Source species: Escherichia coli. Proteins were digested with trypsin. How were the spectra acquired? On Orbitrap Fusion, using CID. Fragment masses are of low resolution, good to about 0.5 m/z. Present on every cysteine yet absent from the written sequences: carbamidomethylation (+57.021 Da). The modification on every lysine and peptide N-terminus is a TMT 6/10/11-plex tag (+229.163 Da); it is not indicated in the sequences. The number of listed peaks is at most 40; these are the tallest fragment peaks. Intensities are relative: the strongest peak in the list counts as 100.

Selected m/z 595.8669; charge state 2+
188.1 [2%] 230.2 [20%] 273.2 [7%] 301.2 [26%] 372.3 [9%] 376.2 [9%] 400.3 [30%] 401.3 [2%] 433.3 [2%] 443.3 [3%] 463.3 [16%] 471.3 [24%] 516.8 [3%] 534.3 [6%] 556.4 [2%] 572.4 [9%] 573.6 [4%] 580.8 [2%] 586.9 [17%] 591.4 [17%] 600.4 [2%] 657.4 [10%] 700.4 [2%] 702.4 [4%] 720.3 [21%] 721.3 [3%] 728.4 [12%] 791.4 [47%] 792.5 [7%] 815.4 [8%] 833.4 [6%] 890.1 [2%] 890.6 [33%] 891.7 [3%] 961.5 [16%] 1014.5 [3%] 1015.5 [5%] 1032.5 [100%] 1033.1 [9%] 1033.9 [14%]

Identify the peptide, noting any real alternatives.
  AVAEGASK, 0.99

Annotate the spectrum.
376.2 y(1)+, 463.3 y(2)+, 534.3 y(3)+, 591.4 y(4)+, 720.3 y(5)+, 791.4 y(6)+, 890.6 y(7)+, 301.2 b(1)+, 400.3 b(2)+, 471.3 b(3)+, 600.4 b(4)+, 657.4 b(5)+, 728.4 b(6)+, 815.4 b(7)+, 702.4 y(5)-H2O+, 273.2 a(1)+, 372.3 a(2)+, 443.3 a(3)+, 572.4 a(4)+, 700.4 a(6)+, 586.9 precursor-H2O++, 401.3 b(2)+ M+1, 721.3 y(5)+ M+1, 792.5 y(6)+ M+1, 891.7 y(7)+ M+1